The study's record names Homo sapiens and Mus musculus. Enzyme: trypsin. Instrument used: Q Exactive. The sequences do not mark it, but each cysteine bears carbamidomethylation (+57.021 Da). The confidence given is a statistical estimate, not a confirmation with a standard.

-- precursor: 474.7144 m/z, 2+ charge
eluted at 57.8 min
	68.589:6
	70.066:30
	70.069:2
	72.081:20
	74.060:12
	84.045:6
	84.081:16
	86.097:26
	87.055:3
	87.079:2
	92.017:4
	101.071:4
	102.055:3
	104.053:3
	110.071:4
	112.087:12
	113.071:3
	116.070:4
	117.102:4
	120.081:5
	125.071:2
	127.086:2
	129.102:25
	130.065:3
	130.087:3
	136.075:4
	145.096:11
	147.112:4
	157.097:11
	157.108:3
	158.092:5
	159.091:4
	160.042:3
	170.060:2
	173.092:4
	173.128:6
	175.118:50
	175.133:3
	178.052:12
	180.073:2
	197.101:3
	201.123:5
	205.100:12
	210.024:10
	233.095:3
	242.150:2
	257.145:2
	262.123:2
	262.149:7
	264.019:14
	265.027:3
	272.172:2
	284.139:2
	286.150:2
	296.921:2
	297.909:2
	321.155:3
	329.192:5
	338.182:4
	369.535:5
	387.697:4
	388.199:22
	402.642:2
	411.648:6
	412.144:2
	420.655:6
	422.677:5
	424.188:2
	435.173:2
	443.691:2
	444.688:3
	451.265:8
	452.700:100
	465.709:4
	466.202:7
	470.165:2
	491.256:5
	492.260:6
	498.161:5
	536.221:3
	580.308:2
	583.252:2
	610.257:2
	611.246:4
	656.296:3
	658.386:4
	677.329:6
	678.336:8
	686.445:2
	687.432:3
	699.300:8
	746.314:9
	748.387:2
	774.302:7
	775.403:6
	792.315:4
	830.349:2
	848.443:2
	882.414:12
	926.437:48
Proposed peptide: TMNEIYR + a sodium ion in place of a proton (+21.982 Da) (site open)
Match confidence: 90%
Competing matches: none in contention
Observed mass: 947.414 Da
Assigned peaks: 175.118 (y1) | 338.182 (y2) | 451.265 (y3) | 424.188 (y6²⁺) | 233.095 (b2) | 498.161 (b4) | 611.246 (b5) | 774.302 (b6) | 157.108 (y1-H2O) | 158.092 (y1-NH3) | 321.155 (y2-NH3) | 699.300 (y5-NH3) | 830.349 (y6-NH3) | 74.060 (a1) | 205.100 (a2) | 470.165 (a4) | 583.252 (a5) | 746.314 (a6) | 465.709 (precursor-H2O²⁺) | 466.202 (precursor-NH3²⁺) | 86.097 (immonium L/I) | 87.055 (immonium N) | 104.053 (immonium M) | 112.087 (immonium R-NH3) | 136.075 (immonium Y)